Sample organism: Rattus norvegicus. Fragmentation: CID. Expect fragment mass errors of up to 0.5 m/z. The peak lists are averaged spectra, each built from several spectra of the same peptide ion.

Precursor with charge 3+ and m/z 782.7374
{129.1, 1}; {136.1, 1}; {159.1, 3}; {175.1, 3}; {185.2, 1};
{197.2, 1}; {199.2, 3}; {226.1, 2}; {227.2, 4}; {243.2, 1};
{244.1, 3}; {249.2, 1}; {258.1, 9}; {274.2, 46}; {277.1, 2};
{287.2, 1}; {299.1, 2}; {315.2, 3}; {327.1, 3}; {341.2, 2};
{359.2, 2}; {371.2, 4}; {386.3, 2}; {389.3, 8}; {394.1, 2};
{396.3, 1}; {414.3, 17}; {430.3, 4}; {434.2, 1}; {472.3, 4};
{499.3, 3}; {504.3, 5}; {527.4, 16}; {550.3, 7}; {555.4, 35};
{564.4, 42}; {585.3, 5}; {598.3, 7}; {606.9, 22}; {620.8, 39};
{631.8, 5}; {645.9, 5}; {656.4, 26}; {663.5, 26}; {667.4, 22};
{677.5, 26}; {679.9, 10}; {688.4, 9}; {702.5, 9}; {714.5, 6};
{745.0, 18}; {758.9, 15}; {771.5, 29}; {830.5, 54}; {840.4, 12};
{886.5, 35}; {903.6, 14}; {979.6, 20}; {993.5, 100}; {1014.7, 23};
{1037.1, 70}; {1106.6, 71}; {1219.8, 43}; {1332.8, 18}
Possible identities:
1) RSAVLEDDKLLLYYYDDVR	99%
Modified residues: none
Calculated mass: 2345.1903 Da
Intensity explained: 80%
Bonds covered: 17 of 18
Protein match: Long-chain-fatty-acid--CoA ligase 1 (Acsl1, P18163)
Organism: Rattus norvegicus
Identified fragments:
{129.1, 1} = n/a; {136.1, 1} = imm Y; {159.1, 3} = n/a; {175.1, 3} = y1; {185.2, 1} = n/a;
{197.2, 1} = n/a; {199.2, 3} = n/a; {226.1, 2} = b2-H2O; {227.2, 4} = b2-NH3; {243.2, 1} = n/a;
{244.1, 3} = b2; {249.2, 1} = n/a; {258.1, 9} = n/a; {274.2, 46} = y2; {277.1, 2} = n/a;
{287.2, 1} = a3; {299.1, 2} = n/a; {315.2, 3} = b3; {327.1, 3} = n/a; {341.2, 2} = n/a;
{359.2, 2} = n/a; {371.2, 4} = y3-H2O; {386.3, 2} = n/a; {389.3, 8} = y3; {394.1, 2} = n/a;
{396.3, 1} = n/a; {414.3, 17} = b4; {430.3, 4} = n/a; {434.2, 1} = n/a; {472.3, 4} = n/a;
{499.3, 3} = n/a; {504.3, 5} = y4; {527.4, 16} = b5; {550.3, 7} = n/a; {555.4, 35} = b10-H2O++;
{564.4, 42} = b10++; {585.3, 5} = n/a; {598.3, 7} = n/a; {606.9, 22} = n/a; {620.8, 39} = b11++;
{631.8, 5} = n/a; {645.9, 5} = n/a; {656.4, 26} = b6; {663.5, 26} = n/a; {667.4, 22} = y5;
{677.5, 26} = b12++; {679.9, 10} = n/a; {688.4, 9} = n/a; {702.5, 9} = n/a; {714.5, 6} = n/a;
{745.0, 18} = n/a; {758.9, 15} = b13++; {771.5, 29} = b7; {830.5, 54} = y6; {840.4, 12} = b14++;
{886.5, 35} = b8; {903.6, 14} = n/a; {979.6, 20} = b16++; {993.5, 100} = y7; {1014.7, 23} = b9;
{1037.1, 70} = b17++; {1106.6, 71} = y8; {1219.8, 43} = y9; {1332.8, 18} = y10